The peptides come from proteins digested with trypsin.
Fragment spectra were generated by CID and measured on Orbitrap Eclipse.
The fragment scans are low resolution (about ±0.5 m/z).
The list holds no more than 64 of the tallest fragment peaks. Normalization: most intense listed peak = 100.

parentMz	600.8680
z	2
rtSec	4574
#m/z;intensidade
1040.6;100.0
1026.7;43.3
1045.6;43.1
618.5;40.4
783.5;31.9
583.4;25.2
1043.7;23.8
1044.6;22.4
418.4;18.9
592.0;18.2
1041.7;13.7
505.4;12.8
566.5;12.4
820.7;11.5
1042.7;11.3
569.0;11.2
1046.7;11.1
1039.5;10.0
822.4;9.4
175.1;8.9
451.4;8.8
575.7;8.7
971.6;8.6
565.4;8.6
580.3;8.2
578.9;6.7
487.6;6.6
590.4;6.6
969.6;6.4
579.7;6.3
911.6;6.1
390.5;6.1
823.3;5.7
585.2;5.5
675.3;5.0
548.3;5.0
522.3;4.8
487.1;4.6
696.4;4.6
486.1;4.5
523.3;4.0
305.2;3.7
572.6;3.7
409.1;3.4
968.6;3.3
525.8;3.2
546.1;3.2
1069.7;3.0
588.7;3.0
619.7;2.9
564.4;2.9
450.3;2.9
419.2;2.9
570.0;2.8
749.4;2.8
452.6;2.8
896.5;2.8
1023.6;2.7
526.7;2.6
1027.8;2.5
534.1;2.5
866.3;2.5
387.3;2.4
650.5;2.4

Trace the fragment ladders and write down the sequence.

The precursor ion at m/z 600.8680 carries charge 2+, so its neutral mass is 1199.721 Da.

The y ions, taken from the C-terminus, build up from water plus a proton (19.018):
y1 175.1: +156.1 = R
y? 583.4: +408.3 = an unread stretch
y? 696.4: +113.0 = L/I
y? 783.5: +87.1 = S
The gap from the last y ion to the whole peptide (MH+) is 417.2, which corresponds to L/I with the terminal +304.21

The b ions, taken from the N-terminus, build up from a proton (1.007):
b1 418.4: +417.4 = L/I with the terminal +304.21
b2 505.4: +87.0 = S
b3 618.5: +113.1 = L/I
b? 911.6: +293.1 = perhaps H + R (order unknown)
b? 1026.7: +115.1 = D
Step from the final b ion to the whole peptide (MH+ - H2O): 156.0 = R

What the steps support is [+304.2071]-LSL[293.1 Da]DR; they leave the rest open. Mass does not tell L from I, so L stands for either.

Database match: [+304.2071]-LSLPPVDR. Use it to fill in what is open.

PPV weighs 293.174, for the gap of 293.1.
Whole peptide: calculated 1199.720 Da, measured 1199.721.

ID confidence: confident
Interpreted peaks: y1 = 175.1 | a1 = 390.5 | b1 = 418.4 | b1 isotope = 419.2 | b2 = 505.4 | y5-18 = 565.4 | y5 = 583.4 | a3 = 590.4 | parent-18^2+ = 592.0 | b3 = 618.5 | b3 isotope = 619.7 | y6 = 696.4 | y7 = 783.5 | b6 = 911.6 | b7 = 1026.7 | b7 isotope = 1027.8